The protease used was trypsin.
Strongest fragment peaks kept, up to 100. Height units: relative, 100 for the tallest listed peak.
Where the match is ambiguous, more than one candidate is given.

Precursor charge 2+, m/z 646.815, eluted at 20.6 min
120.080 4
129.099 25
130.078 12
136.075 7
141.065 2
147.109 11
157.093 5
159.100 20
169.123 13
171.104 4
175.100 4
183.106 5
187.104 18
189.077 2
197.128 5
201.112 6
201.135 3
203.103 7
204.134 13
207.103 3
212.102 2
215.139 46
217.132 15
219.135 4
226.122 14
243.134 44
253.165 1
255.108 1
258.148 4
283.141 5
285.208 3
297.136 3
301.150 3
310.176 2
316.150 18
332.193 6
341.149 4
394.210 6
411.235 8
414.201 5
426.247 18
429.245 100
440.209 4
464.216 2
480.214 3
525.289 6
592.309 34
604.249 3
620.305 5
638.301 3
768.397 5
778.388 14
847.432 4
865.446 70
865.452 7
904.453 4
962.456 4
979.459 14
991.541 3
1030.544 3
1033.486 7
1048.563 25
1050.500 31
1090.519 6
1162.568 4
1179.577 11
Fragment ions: 429.245 y4 | 215.139 a2 | 243.134 b2 | 592.309 y5 | 1050.500 y9 | 979.459 y8 | 778.388 y6 | 204.134 y2 | 411.235 y4-H2O | 136.075 Y immonium | 332.193 y3 | 283.141 int(PQG) | 638.301 precursor-NH3^2
Ranking:
- LEANSWYPQGK (99%)
Monoisotopic mass: 1291.6197 Da | Bond coverage: 7 of 10 | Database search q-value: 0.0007
Looks chimeric with: SVEIPNEVPPGR [z=2] - 316.150 b3 | 426.247 y4 | 768.397 y7 | 865.452 y8